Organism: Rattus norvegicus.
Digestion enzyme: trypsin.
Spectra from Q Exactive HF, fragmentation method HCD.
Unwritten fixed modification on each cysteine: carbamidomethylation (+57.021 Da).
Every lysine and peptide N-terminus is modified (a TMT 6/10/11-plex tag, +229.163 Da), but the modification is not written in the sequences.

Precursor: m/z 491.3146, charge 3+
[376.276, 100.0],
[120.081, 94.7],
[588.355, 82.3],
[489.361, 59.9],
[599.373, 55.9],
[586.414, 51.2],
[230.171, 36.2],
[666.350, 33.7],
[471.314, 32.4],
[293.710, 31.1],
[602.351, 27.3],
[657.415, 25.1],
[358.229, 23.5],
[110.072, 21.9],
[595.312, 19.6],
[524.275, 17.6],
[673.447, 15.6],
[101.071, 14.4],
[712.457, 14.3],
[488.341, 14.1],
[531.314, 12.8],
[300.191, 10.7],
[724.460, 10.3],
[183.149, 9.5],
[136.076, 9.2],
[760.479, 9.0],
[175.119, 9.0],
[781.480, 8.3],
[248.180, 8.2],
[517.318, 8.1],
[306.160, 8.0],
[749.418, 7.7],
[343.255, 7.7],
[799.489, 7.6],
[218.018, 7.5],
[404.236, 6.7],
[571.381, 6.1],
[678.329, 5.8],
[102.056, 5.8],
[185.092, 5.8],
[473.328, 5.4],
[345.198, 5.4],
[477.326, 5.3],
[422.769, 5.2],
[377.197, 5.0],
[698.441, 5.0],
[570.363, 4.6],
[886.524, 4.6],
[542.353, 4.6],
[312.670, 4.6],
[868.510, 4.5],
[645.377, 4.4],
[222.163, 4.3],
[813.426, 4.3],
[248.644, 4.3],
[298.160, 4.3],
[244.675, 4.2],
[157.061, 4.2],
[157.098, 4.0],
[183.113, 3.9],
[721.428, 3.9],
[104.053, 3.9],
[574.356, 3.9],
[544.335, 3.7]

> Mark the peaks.
y1 376.276, y2 489.361, y3 586.414, y3 2+ 293.710, y4 673.447, y5 760.479, b1 358.229, b2 471.314, b3 599.373, b4 712.457, b5 799.489, b6 886.524, b5-H2O 781.480, b6-H2O 868.510, a3 571.381, internal SP-CO 157.098, internal SP 185.092, imm. Q 101.071, tag ion 230.171

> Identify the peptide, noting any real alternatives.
{"QLQLSSPLK": "99%"}

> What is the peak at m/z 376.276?
Peak m/z 376.276 -> y1: the last residue (K), charge 1+.

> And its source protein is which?
Methyl-CpG binding domain protein 1 (Cfap53, F1M6S6), residues 430 to 438; number of other genes with the same peptide: 1.